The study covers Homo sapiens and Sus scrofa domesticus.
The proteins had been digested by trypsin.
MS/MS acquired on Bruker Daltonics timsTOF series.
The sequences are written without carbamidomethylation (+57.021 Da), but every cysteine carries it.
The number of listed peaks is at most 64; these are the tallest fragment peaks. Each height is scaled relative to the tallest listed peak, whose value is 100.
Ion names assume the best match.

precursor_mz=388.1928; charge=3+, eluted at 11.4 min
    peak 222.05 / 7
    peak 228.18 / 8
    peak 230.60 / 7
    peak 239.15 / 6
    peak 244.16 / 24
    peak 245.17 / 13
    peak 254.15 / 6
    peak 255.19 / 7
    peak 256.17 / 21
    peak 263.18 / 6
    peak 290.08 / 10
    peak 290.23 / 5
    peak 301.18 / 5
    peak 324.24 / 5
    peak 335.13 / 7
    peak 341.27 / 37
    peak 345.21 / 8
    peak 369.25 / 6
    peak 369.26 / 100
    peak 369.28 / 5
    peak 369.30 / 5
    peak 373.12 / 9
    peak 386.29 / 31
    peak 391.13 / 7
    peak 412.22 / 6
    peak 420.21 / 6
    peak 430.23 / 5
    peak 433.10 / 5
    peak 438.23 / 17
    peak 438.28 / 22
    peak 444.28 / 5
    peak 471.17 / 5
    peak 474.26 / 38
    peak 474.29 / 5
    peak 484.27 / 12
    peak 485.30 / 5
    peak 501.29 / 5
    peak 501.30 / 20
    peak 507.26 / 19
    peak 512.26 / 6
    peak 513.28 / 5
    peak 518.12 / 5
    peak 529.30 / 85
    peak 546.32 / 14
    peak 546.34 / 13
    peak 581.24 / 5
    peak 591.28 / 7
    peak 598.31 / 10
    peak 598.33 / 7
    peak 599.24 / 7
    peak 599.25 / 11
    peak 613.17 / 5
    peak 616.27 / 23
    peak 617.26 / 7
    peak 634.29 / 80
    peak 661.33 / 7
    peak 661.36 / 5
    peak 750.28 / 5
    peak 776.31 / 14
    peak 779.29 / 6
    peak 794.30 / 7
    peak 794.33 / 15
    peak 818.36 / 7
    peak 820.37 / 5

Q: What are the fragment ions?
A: y2 244.16 | y3 345.21 | y4 474.26 | y5 634.29 | y6 794.33 | b2 256.17 | b3 369.26 | b4 529.30 | b6 818.36 | y5-H2O 616.27 | y5-NH3 617.26 | y6-H2O 776.31 | b2-NH3 239.15 | b4-NH3 512.26 | a2 228.18 | a3 341.27 | a4 501.30 | int(CE) 290.08 | int(CET-H2O) 373.12 | int(CET) 391.13

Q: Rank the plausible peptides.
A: RVLCCETPK, probability 0.98

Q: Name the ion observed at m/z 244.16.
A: The ion observed at m/z 244.16 is y2. It represents the last 2 residues (PK), charge 1+.

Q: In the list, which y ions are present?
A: y2, y3, y4, y5 and y6.

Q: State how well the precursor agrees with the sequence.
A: Calculated m/z: 388.1951; error: -5.9 ppm.

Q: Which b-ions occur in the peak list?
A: b2, b3, b4 and b6.